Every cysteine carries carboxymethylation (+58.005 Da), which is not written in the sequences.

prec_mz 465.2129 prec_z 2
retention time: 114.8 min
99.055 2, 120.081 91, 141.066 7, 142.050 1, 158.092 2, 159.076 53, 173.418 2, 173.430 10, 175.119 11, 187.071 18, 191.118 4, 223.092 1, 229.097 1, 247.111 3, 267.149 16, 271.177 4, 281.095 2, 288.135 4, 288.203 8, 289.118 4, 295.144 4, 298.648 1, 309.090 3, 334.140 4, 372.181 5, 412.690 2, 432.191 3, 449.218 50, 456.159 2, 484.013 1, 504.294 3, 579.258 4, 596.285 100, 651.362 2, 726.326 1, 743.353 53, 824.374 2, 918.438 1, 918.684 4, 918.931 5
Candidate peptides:
1) DAFFCLR (near certain, 99%)
Elemental formula: C42H60N10O12S
Calculated monoisotopic mass: 928.4113 Da
Precursor mass error: -0.0 ppm
Backbone bonds with an ion: 5 of 6
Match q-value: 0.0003
Neutral mass: 928.411 Da
Order not shown by the fragments: D1-A2
Explained peaks: 596.285 -> y4, 120.081 -> imm(F), 159.076 -> a2, 743.353 -> y5, 449.218 -> y3, 187.071 -> b2, 267.149 -> internal FF-CO, 175.119 -> y1, 288.203 -> y2, 372.181 -> y5 2+, 295.144 -> internal FF, 334.140 -> b3, 579.258 -> y4-NH3, 271.177 -> y2-NH3, 432.191 -> y3-NH3, 309.090 -> internal FC, 456.159 -> internal FFC, 158.092 -> y1-NH3, 281.095 -> internal FC-CO, 726.326 -> y5-NH3, 298.648 -> y4 2+

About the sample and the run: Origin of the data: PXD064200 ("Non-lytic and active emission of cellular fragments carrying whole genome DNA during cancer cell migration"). The analysed material came from Mus musculus. The enzyme used for digestion was trypsin. Mass spectrometer used: Orbitrap Fusion.